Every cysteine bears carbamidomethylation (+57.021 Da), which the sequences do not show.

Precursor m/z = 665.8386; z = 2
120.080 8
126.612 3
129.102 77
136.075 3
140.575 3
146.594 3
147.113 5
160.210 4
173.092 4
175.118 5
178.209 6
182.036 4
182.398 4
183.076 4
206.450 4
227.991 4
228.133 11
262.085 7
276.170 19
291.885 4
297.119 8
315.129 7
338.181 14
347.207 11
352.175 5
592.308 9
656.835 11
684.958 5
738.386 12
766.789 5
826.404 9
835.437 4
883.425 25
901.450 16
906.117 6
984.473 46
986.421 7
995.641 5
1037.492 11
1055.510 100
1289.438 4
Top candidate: FKATGSSSYINR [0.99]
Chemical formula: C58H91N17O19; Intensity explained: 54%; Bond coverage: 6 of 11; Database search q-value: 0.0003; Taxon: Flavobacterium johnsoniae; Neutral mass: 1329.663 Da; Order not fixed by the main ion series: F1-K2, S7-N11
Labelled peaks:
imm F 120.080
imm Y 136.075
int. AT 173.092
y1 175.118
int. IN 228.133
b2 276.170
b3 347.207
b6 592.308
p-H2O^2 656.835
y7 826.404
y8 883.425
y9 984.473
y10-H2O 1037.492
y10 1055.510

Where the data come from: The sample analysed here came from Flavobacterium johnsoniae UW101. Sample details: strain: UW101; extract: SDS-PAGE gel bands, trypsin digest. The enzyme used for digestion was trypsin. Instrument: Orbitrap Fusion Lumos.